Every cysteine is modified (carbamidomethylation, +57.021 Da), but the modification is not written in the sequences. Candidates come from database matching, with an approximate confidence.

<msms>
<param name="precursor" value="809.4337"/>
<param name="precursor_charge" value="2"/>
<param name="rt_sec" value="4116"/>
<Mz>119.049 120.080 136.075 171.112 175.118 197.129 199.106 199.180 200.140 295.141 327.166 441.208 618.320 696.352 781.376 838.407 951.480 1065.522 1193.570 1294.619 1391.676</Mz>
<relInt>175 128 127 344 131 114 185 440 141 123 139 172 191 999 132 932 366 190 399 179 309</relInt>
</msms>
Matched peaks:
136.075,Y immonium
171.112,int LG
175.118,y1+
199.106,int PT
199.180,a2+
327.166,int PTGA
441.208,int PTGAN
618.320,y6+
696.352,y14++
781.376,y7+
838.407,y8+
951.480,y9+
1065.522,y10+
1193.570,y12+
1294.619,y13+
1391.676,y14+
Potential peptides:
- LLPTGANLGYGTAVN[+0.9840]R	probable
Chemical formula: C71H116N20O23 | Precursor mass error: +0.4 ppm | Measured neutral mass: 1616.853 Da | Order taken from the database: G5-A6, G11-N15

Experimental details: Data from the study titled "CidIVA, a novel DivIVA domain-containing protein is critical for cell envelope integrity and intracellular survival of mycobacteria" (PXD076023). Experimental condition: organism: Mycobacterium smegmatis; material: cell lysate immunoprecipitate; treatment: anti-FLAG pull-down; time: 12 h growth. Digestion enzyme: trypsin. Tandem mass spectra were obtained on orbitrap by means of HCD fragmentation.